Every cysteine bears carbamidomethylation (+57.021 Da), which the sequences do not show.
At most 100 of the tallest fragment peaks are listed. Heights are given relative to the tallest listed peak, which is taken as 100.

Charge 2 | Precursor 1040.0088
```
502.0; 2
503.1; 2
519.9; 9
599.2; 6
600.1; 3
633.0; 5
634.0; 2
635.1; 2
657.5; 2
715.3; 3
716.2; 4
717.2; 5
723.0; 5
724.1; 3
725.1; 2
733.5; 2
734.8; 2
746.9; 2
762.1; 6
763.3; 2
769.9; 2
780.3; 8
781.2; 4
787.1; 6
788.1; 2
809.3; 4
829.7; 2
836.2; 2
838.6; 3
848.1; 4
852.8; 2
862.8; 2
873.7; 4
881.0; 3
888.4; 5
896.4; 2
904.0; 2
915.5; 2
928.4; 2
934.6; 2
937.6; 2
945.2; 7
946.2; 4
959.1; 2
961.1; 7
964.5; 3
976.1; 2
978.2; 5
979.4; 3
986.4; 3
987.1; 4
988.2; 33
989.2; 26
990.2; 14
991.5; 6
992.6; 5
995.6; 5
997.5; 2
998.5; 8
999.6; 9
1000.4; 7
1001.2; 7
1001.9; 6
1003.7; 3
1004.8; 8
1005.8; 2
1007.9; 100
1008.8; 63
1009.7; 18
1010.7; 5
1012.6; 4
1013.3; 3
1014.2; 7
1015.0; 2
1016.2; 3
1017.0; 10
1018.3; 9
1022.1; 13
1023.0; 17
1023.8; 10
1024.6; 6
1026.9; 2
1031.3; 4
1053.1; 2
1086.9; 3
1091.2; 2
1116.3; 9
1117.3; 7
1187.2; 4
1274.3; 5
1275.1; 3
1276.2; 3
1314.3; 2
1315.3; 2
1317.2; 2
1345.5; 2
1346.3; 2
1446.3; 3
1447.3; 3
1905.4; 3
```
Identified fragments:
519.9 → b4
599.2 → y5
600.1 → y5 M+1
633.0 → b5
634.0 → b5 M+1
716.2 → b6-H2O
717.2 → b6-NH3
762.1 → y6
763.3 → y6 M+1
780.3 → y14++ or b14-H2O++
787.1 → b7-H2O
988.2 → y8
989.2 → y8 M+1
1116.3 → y9
1117.3 → y9 M+1
1345.5 → y12
1346.3 → y12 M+1
Rank 1: (+42.01)-M(+15.99)NTDITASAKPEYPVIDR
ID confidence: 99%
Explained intensity: 21%; Bond coverage: 7 of 17; Neutral mass: 2078.003 Da; Residues whose order the peaks leave open: M1-D4, A7-A9, P11-E12, P14-R18

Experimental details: Enzyme: trypsin. Precursor fragmentation: CID. Low-resolution MS/MS; allow 0.5 m/z on fragment masses.